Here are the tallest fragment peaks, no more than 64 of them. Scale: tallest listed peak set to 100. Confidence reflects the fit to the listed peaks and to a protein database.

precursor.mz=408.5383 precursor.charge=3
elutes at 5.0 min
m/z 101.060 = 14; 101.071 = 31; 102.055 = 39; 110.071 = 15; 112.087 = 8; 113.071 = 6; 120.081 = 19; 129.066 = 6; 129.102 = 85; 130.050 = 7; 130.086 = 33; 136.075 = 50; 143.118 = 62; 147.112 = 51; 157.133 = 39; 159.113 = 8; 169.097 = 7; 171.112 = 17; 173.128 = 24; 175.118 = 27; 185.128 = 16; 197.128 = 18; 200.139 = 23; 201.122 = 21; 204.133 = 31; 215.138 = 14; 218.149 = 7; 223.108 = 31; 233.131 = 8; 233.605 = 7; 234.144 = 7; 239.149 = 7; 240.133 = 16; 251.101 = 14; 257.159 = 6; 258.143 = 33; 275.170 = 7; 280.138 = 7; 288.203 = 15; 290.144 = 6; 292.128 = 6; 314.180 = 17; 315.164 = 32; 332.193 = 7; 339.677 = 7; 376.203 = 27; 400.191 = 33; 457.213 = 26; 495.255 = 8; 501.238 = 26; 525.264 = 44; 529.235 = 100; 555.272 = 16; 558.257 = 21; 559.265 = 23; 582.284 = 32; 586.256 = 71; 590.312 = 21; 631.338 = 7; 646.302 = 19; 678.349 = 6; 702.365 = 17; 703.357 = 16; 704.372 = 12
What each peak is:
* 147.11 = y1
* 275.17 = y2
* 525.26 = y4
* 457.21 = b3
* 586.26 = b4
* 129.10 = y1-H2O
* 130.09 = y1-NH3
* 257.16 = y2-H2O
* 258.14 = y2-NH3
* 558.26 = a4
* 101.07 = immonium Q
* 102.06 = immonium E
* 112.09 = immonium R-NH3
* 136.08 = immonium Y
Matches:
  [+57.0215]-RENELSYQK - 30%
  RE[+57.0215]NELSYQK - 25%
  RENE[+57.0215]LSYQK - 15%
Too few site-determining ions to place the modification firmly.

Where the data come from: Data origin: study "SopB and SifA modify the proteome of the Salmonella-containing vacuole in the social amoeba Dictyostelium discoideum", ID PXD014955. Species listed for the study: Dictyostelium discoideum and Salmonella enterica subsp. enterica serovar Typhimurium str. 14028S. Sample details: fraction: gel slice 3. Digestion protease: trypsin. Instrument: Q Exactive (fragmentation by HCD).